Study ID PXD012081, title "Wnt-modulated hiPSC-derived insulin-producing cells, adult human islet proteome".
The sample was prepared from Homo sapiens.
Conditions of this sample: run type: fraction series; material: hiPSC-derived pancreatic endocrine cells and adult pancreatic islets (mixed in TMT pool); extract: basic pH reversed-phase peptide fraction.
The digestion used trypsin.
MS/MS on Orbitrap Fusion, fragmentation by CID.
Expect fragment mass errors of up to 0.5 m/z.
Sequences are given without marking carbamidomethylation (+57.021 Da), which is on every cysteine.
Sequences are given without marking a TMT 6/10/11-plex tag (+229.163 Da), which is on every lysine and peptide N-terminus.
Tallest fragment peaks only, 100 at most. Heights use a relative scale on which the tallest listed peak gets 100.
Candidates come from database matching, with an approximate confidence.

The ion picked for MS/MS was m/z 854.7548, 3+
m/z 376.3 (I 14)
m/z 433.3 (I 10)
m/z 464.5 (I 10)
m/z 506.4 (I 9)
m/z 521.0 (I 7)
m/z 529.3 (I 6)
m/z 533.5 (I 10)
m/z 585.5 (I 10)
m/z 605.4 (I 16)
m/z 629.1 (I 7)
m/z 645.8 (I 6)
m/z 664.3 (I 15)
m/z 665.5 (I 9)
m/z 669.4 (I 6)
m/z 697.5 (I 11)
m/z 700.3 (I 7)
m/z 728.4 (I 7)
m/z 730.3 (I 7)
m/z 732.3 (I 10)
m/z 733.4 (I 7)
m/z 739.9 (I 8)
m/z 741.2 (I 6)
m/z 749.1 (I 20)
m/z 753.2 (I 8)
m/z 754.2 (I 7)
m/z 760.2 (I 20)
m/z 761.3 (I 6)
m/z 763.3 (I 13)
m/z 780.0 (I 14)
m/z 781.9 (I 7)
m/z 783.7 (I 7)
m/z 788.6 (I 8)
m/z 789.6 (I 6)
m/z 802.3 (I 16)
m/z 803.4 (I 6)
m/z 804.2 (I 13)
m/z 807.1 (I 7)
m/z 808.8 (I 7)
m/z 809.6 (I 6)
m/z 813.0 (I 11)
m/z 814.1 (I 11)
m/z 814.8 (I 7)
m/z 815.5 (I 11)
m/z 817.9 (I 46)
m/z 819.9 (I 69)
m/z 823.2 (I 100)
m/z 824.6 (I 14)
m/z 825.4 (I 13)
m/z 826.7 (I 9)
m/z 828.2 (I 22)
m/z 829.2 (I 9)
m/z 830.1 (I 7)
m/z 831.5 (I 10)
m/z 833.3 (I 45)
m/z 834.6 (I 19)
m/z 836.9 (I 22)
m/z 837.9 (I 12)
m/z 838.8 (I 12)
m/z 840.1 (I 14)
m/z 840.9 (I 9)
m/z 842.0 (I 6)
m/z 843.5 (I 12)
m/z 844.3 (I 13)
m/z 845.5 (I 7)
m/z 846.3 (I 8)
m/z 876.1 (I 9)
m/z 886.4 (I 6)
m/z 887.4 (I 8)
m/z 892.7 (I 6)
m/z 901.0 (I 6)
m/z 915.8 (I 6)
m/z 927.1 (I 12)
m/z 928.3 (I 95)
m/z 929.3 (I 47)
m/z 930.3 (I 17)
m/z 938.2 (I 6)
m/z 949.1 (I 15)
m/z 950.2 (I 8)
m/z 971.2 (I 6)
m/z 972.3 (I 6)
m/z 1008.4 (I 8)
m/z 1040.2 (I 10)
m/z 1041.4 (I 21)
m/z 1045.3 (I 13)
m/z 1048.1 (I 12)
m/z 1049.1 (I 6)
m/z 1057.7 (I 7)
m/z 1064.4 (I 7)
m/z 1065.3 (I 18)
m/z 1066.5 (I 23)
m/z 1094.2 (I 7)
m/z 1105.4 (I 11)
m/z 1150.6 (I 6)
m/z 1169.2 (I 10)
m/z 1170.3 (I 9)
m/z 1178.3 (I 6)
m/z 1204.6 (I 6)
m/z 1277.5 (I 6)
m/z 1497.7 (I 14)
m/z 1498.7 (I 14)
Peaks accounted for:
- 533.5: y9(2+)
- 697.5: y12(2+)
- 732.3: y6
- 749.1: b10(2+)
- 780.0: b4
- 817.9: b11(2+)
- 915.8: b13(2+)
- 927.1: b5
- 928.3: y8
- 929.3: y8 iso1
- 1040.2: b6
- 1065.3: y9
- 1169.2: b7
- 1170.3: b7 iso1
- 1178.3: y10
Candidates:
1) TCCEFLESQLHPVNCLGIR: 99%
PTMs: only the fixed ones; Chemical formula: C106[13C]4H177N30[15N]O33S3; Monoisotopic mass: 2561.2392 Da; Intensity explained: 24%; Bond coverage: 8 of 18; Protein's organism: Homo sapiens; Order not fixed by the main ion series: T1-E4, S8-Q9, P12-V13, N14-R19